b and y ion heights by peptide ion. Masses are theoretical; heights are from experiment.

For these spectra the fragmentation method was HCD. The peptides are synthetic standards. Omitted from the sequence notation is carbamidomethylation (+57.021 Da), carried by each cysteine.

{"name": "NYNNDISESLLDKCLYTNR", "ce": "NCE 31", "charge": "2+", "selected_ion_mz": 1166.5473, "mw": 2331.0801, "mz_values": [175.119, 278.114, 390.210, 553.273, 621.226, 666.357, 826.388, 954.483, 970.973, 1027.994, 1069.510, 1182.594, 1382.710, 1598.784], "intensity_values": [25, 54, 26, 51, 49, 46, 61, 100, 23, 65, 70, 23, 53, 41], "assignment": ["y1+", "b2+", "y3+", "y4+", "b5+", "y5+", "y6+", "y7+", "y16++", "y17++", "y8+", "y9+", "y11+", "y13+"]}

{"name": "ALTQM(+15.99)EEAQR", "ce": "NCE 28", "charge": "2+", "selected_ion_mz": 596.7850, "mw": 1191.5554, "mz_values": [175.119, 185.128, 286.176, 303.178, 374.215, 390.171, 414.235, 454.201, 503.257, 504.724, 561.266, 561.270, 632.300, 690.313, 779.335, 819.355, 907.394, 1008.441, 1018.451], "intensity_values": [9, 27, 10, 8, 16, 2, 3, 19, 14, 100, 16, 16, 27, 2, 52, 2, 23, 39, 2], "assignment": ["y1+", "b2+", "b3+", "y2+", "y3+", "y6++", "b4+", "y7++", "y4+", "y8++", "y9++", "b5+", "y5+", "b6+", "y6+", "b7+", "y7+", "y8+", "b9+"]}

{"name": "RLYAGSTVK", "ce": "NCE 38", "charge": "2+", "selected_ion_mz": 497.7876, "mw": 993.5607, "mz_values": [147.113, 246.181, 504.293, 561.314, 648.346, 749.394, 848.462], "intensity_values": [100, 12, 7, 15, 18, 40, 7], "assignment": ["y1+", "y2+", "b4+", "b5+", "b6+", "b7+", "b8+"]}

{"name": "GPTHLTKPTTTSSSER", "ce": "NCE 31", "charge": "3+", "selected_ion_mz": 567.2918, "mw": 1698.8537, "mz_values": [155.081, 175.119, 256.129, 391.194, 393.188, 416.737, 478.226, 483.230, 506.272, 517.785, 547.278, 565.258, 597.802, 607.320, 654.344, 666.305, 722.873, 735.415, 767.353, 773.397, 868.401, 965.453], "intensity_values": [36, 28, 16, 11, 30, 16, 26, 100, 43, 17, 30, 64, 27, 36, 65, 86, 56, 31, 75, 63, 36, 62], "assignment": ["b2+", "y1+", "b3+", "y3+", "b4+", "b8++", "y4+", "y9++", "b5+", "b10++", "y10++", "y5+", "y11++", "b6+", "y12++", "y6+", "y13++", "b7+", "y7+", "y14++", "y8+", "y9+"]}

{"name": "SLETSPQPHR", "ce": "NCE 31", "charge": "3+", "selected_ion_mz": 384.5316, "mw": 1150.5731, "mz_values": [175.119, 201.123, 312.178, 317.675, 361.191, 409.231, 537.289, 634.342, 721.374, 822.422], "intensity_values": [38, 30, 8, 47, 10, 100, 14, 46, 14, 9], "assignment": ["y1+", "b2+", "y2+", "y5++", "y6++", "y3+", "y4+", "y5+", "y6+", "y7+"]}

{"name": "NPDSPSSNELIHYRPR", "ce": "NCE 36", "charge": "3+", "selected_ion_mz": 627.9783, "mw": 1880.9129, "mz_values": [175.119, 212.103, 272.172, 327.130, 477.785, 591.336, 599.328, 642.844, 686.360, 728.395, 734.886, 778.402, 835.916, 884.442], "intensity_values": [20, 11, 17, 5, 14, 5, 6, 21, 42, 11, 100, 56, 25, 10], "assignment": ["y1+", "b2+", "y2+", "b3+", "y7++", "y4+", "y9++", "y10++", "y11++", "y5+", "y12++", "y13++", "y14++", "y15++"]}

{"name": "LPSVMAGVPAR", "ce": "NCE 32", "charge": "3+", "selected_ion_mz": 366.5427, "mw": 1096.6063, "mz_values": [172.108, 175.119, 211.144, 246.156, 343.209, 397.245, 442.277, 499.299, 528.285, 570.336, 656.344], "intensity_values": [32, 37, 2, 18, 100, 8, 4, 21, 7, 13, 7], "assignment": ["y3++", "y1+", "b2+", "y2+", "y3+", "b4+", "y4+", "y5+", "b5+", "y6+", "b7+"]}

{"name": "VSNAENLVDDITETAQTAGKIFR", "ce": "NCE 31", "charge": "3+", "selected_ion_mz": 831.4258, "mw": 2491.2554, "mz_values": [175.119, 187.108, 301.151, 322.187, 372.188, 501.230, 546.812, 661.857, 691.425, 718.399, 775.912, 792.473, 833.426, 882.960, 920.531, 939.502, 991.568, 996.523, 1061.045, 1092.616, 1096.563, 1153.585, 1221.659, 1322.706, 1665.844], "intensity_values": [17, 16, 21, 14, 16, 10, 7, 9, 9, 14, 10, 21, 67, 100, 19, 40, 21, 45, 32, 21, 23, 11, 17, 31, 10], "assignment": ["y1+", "b2+", "b3+", "y2+", "b4+", "b5+", "y10++", "y12++", "y6+", "y13++", "y14++", "y7+", "y15++", "y16++", "y8+", "y17++", "y9+", "y18++", "y19++", "y10+", "y20++", "y21++", "y11+", "y12+", "y15+"]}

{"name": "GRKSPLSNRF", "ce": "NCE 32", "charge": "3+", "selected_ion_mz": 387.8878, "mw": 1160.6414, "mz_values": [166.086, 214.130, 215.132, 263.658, 320.200, 322.187, 342.225, 367.203, 429.257, 436.230, 523.262, 526.310, 636.346, 733.399, 820.431], "intensity_values": [1, 5, 7, 20, 3, 2, 13, 3, 18, 11, 100, 1, 26, 5, 1], "assignment": ["y1+", "b2+", "b4++", "b5++", "b6++", "y2+", "b3+", "y6++", "b4+", "y3+", "y4+", "b5+", "y5+", "y6+", "y7+"]}

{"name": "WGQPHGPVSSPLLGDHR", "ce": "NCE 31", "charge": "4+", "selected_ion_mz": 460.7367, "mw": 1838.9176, "mz_values": [156.593, 175.119, 214.106, 242.617, 244.108, 299.159, 303.643, 312.178, 332.154, 372.167, 380.680, 393.216, 404.227, 427.205, 430.214, 447.743, 469.219, 473.730, 484.226, 490.260, 517.246, 540.793, 551.953, 565.773, 589.320, 597.310, 606.278, 617.831, 663.300, 686.360, 710.394, 734.886, 807.447, 859.421, 894.479, 946.453, 981.511, 1033.485], "intensity_values": [3, 15, 2, 7, 2, 19, 1, 100, 1, 5, 1, 1, 16, 7, 4, 2, 1, 2, 97, 3, 8, 1, 1, 2, 1, 89, 1, 3, 2, 2, 15, 1, 12, 2, 2, 1, 3, 4], "assignment": ["y2++", "y1+", "y3++", "y4++", "b2+", "y5++", "b5++", "y2+", "b6++", "b3+", "b7++", "y11+++", "y7++", "y3+", "b8++", "y8++", "b4+", "b9++", "y4+", "y14+++", "b10++", "y10++", "y16+++", "b11++", "y11++", "y5+", "b5+", "y12++", "b6+", "y13++", "y6+", "y14++", "y7+", "b8+", "y8+", "b9+", "y9+", "b10+"]}

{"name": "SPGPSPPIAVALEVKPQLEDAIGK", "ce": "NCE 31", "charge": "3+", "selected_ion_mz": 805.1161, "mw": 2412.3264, "mz_values": [147.113, 185.092, 204.134, 242.114, 317.218, 339.166, 388.255, 426.198, 485.764, 503.282, 549.811, 599.346, 632.325, 720.409, 733.388, 745.409, 755.927, 770.940, 804.425, 805.462, 840.980, 873.468, 897.522, 903.493, 946.049, 970.520, 974.531, 994.575, 1013.546, 1038.091, 1049.065, 1086.617, 1087.615, 1098.615, 1115.128, 1197.684, 1216.657, 1315.726, 1326.726, 1439.810, 1443.821, 1510.848, 1609.916, 1680.953, 1891.090], "intensity_values": [12, 25, 47, 22, 13, 9, 18, 11, 18, 9, 13, 6, 7, 6, 10, 7, 5, 1, 31, 78, 10, 5, 5, 18, 21, 100, 23, 67, 5, 10, 2, 6, 9, 19, 18, 13, 11, 7, 8, 5, 1, 8, 3, 2, 1], "assignment": ["y1+", "b2+", "y2+", "b3+", "y3+", "b4+", "y4+", "b5+", "y9++", "y5+", "y10++", "y11++", "y6+", "y13++", "b8+", "y7+", "y14++", "b16++", "b9+", "y15++", "y16++", "y8+", "y17++", "b10+", "y18++", "y9+", "b11+", "y19++", "b20++", "y20++", "b21++", "y21++", "b12+", "y10+", "y22++", "y11+", "b13+", "b14+", "y12+", "y13+", "b15+", "y14+", "y15+", "y16+", "y18+"]}

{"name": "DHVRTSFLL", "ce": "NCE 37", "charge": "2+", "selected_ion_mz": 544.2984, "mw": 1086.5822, "mz_values": [132.102, 245.186, 253.093, 305.159, 348.675, 352.162, 422.209, 486.785, 508.263, 609.310, 696.342, 736.435, 835.504, 843.411, 956.495], "intensity_values": [43, 24, 13, 7, 36, 3, 14, 2, 7, 3, 50, 16, 37, 100, 17], "assignment": ["y1+", "y2+", "b2+", "b5++", "b6++", "b3+", "b7++", "y8++", "b4+", "b5+", "b6+", "y6+", "y7+", "b7+", "b8+"]}

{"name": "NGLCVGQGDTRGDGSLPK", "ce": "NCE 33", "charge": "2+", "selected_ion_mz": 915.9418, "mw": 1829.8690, "mz_values": [147.113, 172.072, 244.166, 285.156, 357.250, 444.282, 445.186, 501.303, 544.255, 693.852, 773.868, 830.410, 858.920, 930.500, 1102.549, 1158.532, 1287.629, 1330.580, 1386.697, 1546.728, 1587.718], "intensity_values": [24, 23, 100, 37, 5, 5, 13, 16, 5, 5, 14, 6, 5, 23, 11, 6, 37, 21, 25, 17, 25], "assignment": ["y1+", "b2+", "y2+", "b3+", "y3+", "y4+", "b4+", "y5+", "b5+", "y14++", "y15++", "y16++", "y17++", "y9+", "y11+", "b11+", "y13+", "b13+", "y14+", "y15+", "b16+"]}